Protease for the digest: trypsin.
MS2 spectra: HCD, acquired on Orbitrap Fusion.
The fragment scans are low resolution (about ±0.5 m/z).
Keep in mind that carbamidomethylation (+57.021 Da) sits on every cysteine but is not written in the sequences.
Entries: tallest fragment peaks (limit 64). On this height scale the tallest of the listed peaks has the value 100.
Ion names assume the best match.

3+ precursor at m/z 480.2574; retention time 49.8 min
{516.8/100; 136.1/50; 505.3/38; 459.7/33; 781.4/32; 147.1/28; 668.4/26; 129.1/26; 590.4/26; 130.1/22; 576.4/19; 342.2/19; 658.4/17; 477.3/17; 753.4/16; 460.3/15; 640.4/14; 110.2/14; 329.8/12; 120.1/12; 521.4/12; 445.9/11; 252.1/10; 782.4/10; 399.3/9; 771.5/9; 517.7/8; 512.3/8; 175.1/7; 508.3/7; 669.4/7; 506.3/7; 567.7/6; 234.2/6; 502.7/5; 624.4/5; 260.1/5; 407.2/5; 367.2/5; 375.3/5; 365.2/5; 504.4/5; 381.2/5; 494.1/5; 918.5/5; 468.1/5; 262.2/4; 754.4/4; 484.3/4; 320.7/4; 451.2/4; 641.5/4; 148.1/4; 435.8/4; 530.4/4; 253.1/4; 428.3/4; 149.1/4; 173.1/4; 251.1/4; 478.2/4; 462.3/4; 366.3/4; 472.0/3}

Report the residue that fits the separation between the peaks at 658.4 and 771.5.
Gap: 113.1 | Match: leucine or isoleucine (L/I) | Residue mass: 113.1

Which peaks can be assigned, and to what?
y1 +K 147.1
y2 +L 260.1
y3 +F 407.2
y4 +N 521.4
y5 +H 658.4
y5(2+) 329.8
y6 +L 771.5
b3 +RGQ 342.2
b4 +Y 505.3
b5 +Y 668.4
b6 +L 781.4
b7 +H 918.5
b7(2+) 459.7
b8(2+) +N 516.8
b9(2+) +F 590.4
a4 477.3
a1 or y1-H2O 129.1
immonium H 110.2
immonium F 120.1
immonium Y 136.1
b4+i 506.3
b5+i 669.4
b6+i 782.4

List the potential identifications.
RGQYYLHNFLK [0.99]